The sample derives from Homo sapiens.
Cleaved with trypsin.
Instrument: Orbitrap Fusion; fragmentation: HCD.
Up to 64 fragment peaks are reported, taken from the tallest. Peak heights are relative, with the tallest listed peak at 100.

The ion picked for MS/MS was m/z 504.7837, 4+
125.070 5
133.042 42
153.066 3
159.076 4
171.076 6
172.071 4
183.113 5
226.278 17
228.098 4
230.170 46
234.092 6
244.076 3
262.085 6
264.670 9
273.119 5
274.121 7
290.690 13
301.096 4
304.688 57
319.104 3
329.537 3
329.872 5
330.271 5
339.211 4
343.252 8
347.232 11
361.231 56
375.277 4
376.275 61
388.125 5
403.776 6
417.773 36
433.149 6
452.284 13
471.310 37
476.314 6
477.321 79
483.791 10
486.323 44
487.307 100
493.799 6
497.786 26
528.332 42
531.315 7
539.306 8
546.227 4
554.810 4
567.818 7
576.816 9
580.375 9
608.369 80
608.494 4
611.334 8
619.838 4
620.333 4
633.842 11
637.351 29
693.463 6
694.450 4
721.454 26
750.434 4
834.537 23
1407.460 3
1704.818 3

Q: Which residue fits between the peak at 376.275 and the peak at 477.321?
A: The observed gap, 101.046, agrees with the residue mass of threonine (T), 101.048.

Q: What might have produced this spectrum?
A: {"(tmt)-IQHILC(cam)TGNLC(cam)TK(tmt)": "confident, 99%"}

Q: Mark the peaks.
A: b3 = 608.369; y2 = 477.321; y1 = 376.275; b3^2+ = 304.688; b4^2+ = 361.231; cleaved tag = 230.170; imm. C(cam) = 133.042; b2 = 471.310; b5^2+ = 417.773; y3 = 637.351; b6^2+ = 497.786; b4 = 721.454; b5 = 834.537; b9^2+ = 633.842; a3 = 580.375; b8^2+ = 576.816; b1 = 343.252; b7-18^2+ = 539.306; LC(cam) internal = 274.121; b8-18^2+ = 567.818; C(cam)T internal = 262.085; C(cam)TGN internal = 433.149; C(cam)T-28 internal = 234.092; TGN internal = 273.119; C(cam)TG-18 internal = 301.096; y4 = 750.434; TG internal = 159.076; GN internal = 172.071; C(cam)T-18 internal = 244.076; C(cam)TG internal = 319.104

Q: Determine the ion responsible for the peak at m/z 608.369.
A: m/z 608.369: b3, the first 3 residues (IQH), charge 1+.

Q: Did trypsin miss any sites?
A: There are none.

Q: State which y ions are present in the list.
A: y1, y2, y3 and y4.